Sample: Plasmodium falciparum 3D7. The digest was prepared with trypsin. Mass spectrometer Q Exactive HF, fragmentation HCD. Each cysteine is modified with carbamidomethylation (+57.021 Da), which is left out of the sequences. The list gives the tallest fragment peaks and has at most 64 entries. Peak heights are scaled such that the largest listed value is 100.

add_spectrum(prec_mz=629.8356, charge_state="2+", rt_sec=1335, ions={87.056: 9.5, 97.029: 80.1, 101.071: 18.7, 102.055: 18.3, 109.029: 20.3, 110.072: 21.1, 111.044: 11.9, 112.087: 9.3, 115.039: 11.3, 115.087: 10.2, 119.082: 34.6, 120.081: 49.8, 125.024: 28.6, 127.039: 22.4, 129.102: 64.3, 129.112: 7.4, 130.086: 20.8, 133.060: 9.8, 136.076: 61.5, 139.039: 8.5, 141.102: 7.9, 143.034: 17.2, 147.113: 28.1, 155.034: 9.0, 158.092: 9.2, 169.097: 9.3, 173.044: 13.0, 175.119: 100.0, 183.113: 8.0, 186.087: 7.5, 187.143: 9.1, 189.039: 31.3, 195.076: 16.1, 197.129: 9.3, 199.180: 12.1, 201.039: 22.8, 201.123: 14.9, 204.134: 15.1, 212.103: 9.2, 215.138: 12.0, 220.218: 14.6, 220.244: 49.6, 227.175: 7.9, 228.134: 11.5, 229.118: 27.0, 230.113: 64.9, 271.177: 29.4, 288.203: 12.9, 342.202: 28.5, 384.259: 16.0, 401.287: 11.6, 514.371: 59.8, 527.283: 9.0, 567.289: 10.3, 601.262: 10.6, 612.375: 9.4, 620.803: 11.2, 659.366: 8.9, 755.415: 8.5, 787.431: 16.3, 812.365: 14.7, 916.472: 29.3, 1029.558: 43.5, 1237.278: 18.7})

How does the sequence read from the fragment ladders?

From precursor m/z 629.8356 and charge 2+, the neutral mass comes to 1257.657 Da.

Reading from the C-terminal end, the y series starts at water plus a proton (19.018):
y1 175.119: +156.101 = R
y2 288.203: +113.084 = L/I
y3 401.287: +113.084 = L/I
y5 659.366: +258.079 = perhaps E + E
y6 787.431: +128.065 = Q
y7 916.472: +129.041 = E
y8 1029.558: +113.086 = L/I
What is left from the last y ion to MH+: 229.11 = a gap, perhaps Q + T

From these steps alone: <gap 229.11>LEQ<gap 258.079>LLR. L stands for leucine or isoleucine, which have the same mass.

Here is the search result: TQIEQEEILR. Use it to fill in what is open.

229.11: TQ, 229.106 by calculation
258.079: EE, 258.085 by calculation
Its calculated mass is 1257.656 Da, and the precursor gives 1257.657.

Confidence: 99%
Peak labels: 175.119 is y_1, 288.203 is y_2, 401.287 is y_3, 659.366 is y_5, 787.431 is y_6, 916.472 is y_7, 1029.558 is y_8, 230.113 is b_2, 158.092 is y_1-NH3, 271.177 is y_2-NH3, 384.259 is y_3-NH3, 212.103 is b_2-H2O, 101.071 is imm(Q), 102.055 is imm(E), 112.087 is imm(R-NH3), 129.112 is imm(R)